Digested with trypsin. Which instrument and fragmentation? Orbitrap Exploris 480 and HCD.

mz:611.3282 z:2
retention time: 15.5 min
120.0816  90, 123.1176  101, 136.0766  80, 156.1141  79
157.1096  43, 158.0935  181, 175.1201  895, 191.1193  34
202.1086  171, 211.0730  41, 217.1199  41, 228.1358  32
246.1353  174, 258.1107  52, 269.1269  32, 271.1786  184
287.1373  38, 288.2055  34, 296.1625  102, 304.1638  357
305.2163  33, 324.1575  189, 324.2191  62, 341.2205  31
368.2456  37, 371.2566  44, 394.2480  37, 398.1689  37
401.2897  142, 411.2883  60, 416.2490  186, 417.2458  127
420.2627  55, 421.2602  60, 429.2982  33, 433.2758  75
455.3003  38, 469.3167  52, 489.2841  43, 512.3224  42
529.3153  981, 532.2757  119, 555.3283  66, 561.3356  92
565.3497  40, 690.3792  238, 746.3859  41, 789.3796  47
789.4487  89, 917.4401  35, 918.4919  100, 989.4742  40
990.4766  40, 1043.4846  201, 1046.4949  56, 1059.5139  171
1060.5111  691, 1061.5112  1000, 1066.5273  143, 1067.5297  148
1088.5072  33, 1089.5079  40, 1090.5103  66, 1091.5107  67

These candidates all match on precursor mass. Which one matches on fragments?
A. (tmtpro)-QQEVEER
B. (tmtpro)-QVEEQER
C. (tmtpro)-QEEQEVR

(tmtpro)-QQEVEER, listed as A.

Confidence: very high, 99%
Explained peaks:
mz,ion
157.1096,y(1)-H2O
158.0935,y(1)-NH3
175.1201,y(1)
287.1373,y(2)-NH3
304.1638,y(2)
305.2163,tag ion
433.2758,b(1)
532.2757,y(4)
561.3356,b(2)
690.3792,b(3)
789.3796,y(6)
789.4487,b(4)
918.4919,b(5)